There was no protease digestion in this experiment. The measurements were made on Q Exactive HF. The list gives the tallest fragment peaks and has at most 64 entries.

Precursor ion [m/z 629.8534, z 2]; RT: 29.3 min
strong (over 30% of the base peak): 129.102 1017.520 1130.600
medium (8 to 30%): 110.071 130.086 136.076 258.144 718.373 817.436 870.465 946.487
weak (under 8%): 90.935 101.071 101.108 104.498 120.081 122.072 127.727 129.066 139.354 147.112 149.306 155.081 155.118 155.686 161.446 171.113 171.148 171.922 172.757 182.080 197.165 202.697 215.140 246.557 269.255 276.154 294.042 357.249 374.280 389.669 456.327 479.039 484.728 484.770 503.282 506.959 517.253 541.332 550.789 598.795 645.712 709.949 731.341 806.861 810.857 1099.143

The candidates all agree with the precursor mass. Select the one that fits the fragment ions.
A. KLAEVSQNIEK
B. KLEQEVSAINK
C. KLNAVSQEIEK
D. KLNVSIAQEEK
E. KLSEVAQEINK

A = KLAEVSQNIEK.

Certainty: 0.99
Ions assigned: 101.071: Q immonium, 101.108: a(1), 129.102: y(1)-H2O, 130.086: y(1)-NH3, 147.112: y(1), 258.144: y(2)-H2O, 276.154: y(2), 503.282: y(4), 541.332: b(5), 718.373: y(6), 817.436: y(7), 870.465: b(8), 946.487: y(8), 1017.520: y(9), 1130.600: y(10)